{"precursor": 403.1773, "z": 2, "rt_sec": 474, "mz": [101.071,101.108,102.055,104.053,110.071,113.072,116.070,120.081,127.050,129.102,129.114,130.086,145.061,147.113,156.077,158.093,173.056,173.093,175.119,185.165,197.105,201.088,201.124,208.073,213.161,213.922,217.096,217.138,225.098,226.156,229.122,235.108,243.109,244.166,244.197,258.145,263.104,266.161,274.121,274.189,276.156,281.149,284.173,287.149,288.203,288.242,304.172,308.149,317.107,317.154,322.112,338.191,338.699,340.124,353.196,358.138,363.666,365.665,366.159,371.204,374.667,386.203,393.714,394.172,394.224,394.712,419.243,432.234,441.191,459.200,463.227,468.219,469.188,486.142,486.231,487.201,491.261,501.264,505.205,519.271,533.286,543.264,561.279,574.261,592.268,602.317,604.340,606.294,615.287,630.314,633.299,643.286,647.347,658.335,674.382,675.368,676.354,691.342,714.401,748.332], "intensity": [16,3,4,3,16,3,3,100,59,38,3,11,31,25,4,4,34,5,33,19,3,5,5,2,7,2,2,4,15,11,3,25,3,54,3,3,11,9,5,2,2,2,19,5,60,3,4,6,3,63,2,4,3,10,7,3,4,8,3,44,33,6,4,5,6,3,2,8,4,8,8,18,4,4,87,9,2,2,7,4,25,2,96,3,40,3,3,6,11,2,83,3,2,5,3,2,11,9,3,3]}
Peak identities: Imm-K = 101.108, Imm-H = 110.071, Imm-F = 120.081, y1-H2O = 129.102, y1-NH3 = 130.086, a2 = 145.061, y1 = 147.113, b2 = 173.056, internal SH-CO = 197.105, internal SH = 225.098, y4-NH3^2 = 235.108, internal DF = 263.104, y2-H2O = 266.161, y2 = 284.173, y5-H2O^2 = 308.149, y5^2 = 317.154, internal DSH-H2O = 322.112, internal DSH = 340.124, y3-H2O = 353.196, y6-H2O^2 = 365.665, y3 = 371.204, y6^2 = 374.667, parent-H2O^2 = 394.172, y4-H2O = 468.219, y4 = 486.231, y5-H2O = 615.287, y5 = 633.299, y6 = 748.332
Best candidate: GDFDSHK
Match probability: 0.99
Matched intensity: 52% | Cleavages seen: 6 of 6 | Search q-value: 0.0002 | Protein: Glycosyl hydrolase family 32 domain protein (Celly_0406, F0RIB5) | Protein positions: 243-249 | Species: Cellulophaga lytica | Order not fixed by the main ion series: none

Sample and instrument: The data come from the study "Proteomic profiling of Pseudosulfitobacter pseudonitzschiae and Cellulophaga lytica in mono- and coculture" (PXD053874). The study covers Cellulophaga lytica and Pseudosulfitobacter pseudonitzschiae. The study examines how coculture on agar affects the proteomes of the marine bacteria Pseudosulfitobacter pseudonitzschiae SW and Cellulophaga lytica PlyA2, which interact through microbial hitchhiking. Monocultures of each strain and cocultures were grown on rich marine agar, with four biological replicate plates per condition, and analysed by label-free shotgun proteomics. Sample conditions: material: cells from agar colonies; medium: RMAR agar (1.2% agar). Proteolysis was carried out with trypsin. MS instrument: Orbitrap Exploris 480 | fragmentation: HCD.